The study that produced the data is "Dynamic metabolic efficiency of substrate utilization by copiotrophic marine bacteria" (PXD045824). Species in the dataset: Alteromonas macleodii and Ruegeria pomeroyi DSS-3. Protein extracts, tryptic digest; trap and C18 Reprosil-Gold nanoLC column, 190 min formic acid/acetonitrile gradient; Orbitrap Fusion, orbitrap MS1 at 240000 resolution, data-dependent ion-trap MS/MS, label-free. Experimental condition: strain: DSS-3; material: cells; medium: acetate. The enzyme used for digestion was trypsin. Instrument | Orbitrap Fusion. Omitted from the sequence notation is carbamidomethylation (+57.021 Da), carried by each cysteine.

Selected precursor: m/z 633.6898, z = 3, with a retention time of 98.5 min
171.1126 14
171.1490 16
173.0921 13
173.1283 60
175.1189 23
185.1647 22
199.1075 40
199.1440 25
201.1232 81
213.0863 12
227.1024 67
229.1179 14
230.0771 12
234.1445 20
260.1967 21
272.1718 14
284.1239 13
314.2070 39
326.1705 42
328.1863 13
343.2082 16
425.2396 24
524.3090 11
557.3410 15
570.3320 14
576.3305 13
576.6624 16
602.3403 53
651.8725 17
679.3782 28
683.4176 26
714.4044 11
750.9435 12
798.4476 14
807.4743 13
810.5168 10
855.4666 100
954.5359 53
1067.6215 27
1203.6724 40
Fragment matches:
| m/z | ion |
|---|---|
| 234.1445 | y2 |
| 679.3782 | y7 |
| 807.4743 | y8 |
| 1203.6724 | y12 |
| 602.3403 | y12^2 |
| 651.8725 | y13^2 |
| 750.9435 | y15^2 |
| 576.3305 | y17^3 |
| 173.0921 | b2 |
| 284.1239 | PDA internal |
| 326.1705 | PEV internal |
| 328.1863 | EVV internal |
| 425.2396 | PEVV internal |
| 524.3090 | PEVVV internal |
| 576.6624 | y17^3 M+1 |
Proposed sequence: TAPEVVVPDALKGAAFVSK
Chance of being right: 0.90
Alternative assignments: n/a
Modified residues: none
Precursor error: -2.0 ppm
Share of listed intensity explained: 30%
Bond coverage: 7 of 18
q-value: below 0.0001
Precursor neutral mass: 1898.048 Da
Stretches of unproven order: T1-A2, P3-E4, P8-L11, G13-V17, S18-K19
Probable co-eluting peptide: SILVGDLNIAPR (2+, m/z 634.37): y1 175.1189, b2 201.1232, y2 272.1718, b3 314.2070, y3 343.2082, y5 570.3320, y6 683.4176, y7 798.4476, y8 855.4666, y9 954.5359, y10 1067.6215